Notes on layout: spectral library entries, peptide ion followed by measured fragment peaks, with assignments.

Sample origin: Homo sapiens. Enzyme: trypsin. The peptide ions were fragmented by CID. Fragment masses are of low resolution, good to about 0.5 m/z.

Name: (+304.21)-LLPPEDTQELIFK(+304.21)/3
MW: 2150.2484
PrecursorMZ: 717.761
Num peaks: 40
388.32 19
418.35 26 b1
451.36 288 y1
452.37 68 y1 iso1
531.45 308 b2
532.43 75
535.77 26 b7²⁺
580.52 17
597.51 24
598.46 637 y2
599.45 201 y2 iso1
600.45 33
655.59 49 b9-H2O²⁺
664.59 576 b9²⁺
665.46 54
668.36 29
693.46 24
702.07 32
711.54 61 y3
712.49 28 y3 iso1
721.67 24
764.21 30
769.18 18
776.87 18
777.80 999 b11²⁺
778.73 141
797.39 82
798.34 50
811.24 24 y11²⁺
824.64 34 y4
851.02 135 b12²⁺
851.67 174
854.81 43
855.51 30
893.25 17
910.50 53
911.50 34
1023.56 28
1024.60 24
1070.69 24 b7
Certainty: 0.99